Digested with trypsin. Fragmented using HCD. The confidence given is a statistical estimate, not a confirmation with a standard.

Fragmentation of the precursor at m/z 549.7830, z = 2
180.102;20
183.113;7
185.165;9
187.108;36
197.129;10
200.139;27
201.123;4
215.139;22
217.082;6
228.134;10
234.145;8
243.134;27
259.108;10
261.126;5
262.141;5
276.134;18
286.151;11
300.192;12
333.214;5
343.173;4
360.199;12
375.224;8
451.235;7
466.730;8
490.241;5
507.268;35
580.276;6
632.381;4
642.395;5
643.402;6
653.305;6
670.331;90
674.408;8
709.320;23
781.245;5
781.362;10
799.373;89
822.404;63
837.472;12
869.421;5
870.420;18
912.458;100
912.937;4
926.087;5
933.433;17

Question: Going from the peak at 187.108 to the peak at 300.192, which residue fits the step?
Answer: A gap of 113.084 fits leucine or isoleucine (L/I), residue mass 113.084.

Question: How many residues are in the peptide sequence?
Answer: Peptide length = 9 residues.

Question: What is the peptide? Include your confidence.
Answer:
* SVIEYFGQR (99%)

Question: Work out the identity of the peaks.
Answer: y_3 = 360.199, y_4 = 507.268, y_5 = 670.331, y_6 = 799.373, y_7 = 912.458, b_2 = 187.108, b_3 = 300.192, y_2-NH3 = 286.151, y_3-NH3 = 343.173, y_4-NH3 = 490.241, y_5-NH3 = 653.305, y_6-H2O = 781.362, IE-CO internal = 215.139, IE internal = 243.134